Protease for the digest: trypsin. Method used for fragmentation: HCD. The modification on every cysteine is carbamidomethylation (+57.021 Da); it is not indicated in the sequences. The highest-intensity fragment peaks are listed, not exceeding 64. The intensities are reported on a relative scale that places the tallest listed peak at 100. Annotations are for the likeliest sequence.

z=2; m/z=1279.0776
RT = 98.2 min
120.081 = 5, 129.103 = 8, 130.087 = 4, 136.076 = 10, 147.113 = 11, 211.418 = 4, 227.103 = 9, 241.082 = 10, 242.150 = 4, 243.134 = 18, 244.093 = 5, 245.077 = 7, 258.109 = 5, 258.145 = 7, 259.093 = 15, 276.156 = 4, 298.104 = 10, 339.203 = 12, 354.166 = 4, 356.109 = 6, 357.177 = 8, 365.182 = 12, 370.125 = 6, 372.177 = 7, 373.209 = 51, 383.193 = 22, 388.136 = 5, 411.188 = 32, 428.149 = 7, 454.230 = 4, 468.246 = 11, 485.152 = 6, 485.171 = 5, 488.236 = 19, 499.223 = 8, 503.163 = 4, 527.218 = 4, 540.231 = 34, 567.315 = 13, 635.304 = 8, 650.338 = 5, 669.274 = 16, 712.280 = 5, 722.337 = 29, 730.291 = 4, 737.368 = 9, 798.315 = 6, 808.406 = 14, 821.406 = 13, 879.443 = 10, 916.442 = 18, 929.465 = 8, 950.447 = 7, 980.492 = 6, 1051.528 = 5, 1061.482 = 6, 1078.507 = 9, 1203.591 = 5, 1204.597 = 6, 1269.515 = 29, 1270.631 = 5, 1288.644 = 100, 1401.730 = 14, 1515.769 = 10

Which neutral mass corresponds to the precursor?
The value is 2556.141 Da, the product of (m/z − 1.00728) and 2.

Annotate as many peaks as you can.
[(1288.644, "y11"), (373.209, "y3"), (540.231, "b5"), (411.188, "b4"), (1269.515, "b11"), (722.337, "y6"), (383.193, "a4"), (488.236, "y4"), (243.134, "int. EL"), (669.274, "b6"), (259.093, "int. EE"), (1401.730, "y12"), (821.406, "y7"), (567.315, "int. PIQEV"), (339.203, "int. PIQ"), (468.246, "int. PIQE"), (147.113, "y1"), (298.104, "b3"), (1515.769, "y13"), (241.082, "int. EE-H2O"), (1078.507, "y9"), (227.103, "int. PE"), (129.103, "y1-H2O"), (635.304, "y5"), (357.177, "int. ENL"), (258.145, "y2-H2O"), (372.177, "int. ELE"), (950.447, "y8"), (245.077, "int. ED"), (798.315, "b7"), (1061.482, "y9-NH3"), (370.125, "int. EEE-H2O"), (388.136, "int. EEE"), (244.093, "int. EN"), (120.081, "F immonium"), (258.109, "int. QE"), (1270.631, "y11-H2O"), (354.166, "int. ELE-H2O"), (454.230, "int. ENLP"), (503.163, "int. EEED"), (242.150, "int. IQ"), (130.087, "y1-NH3"), (276.156, "y2")]

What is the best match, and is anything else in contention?
(pyro)-QGELEEEDENLPIQEVSFDPEK
Conf.: 0.99

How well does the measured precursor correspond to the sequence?
Using the theoretical m/z of 1279.0768, one obtains an error of +0.6 ppm.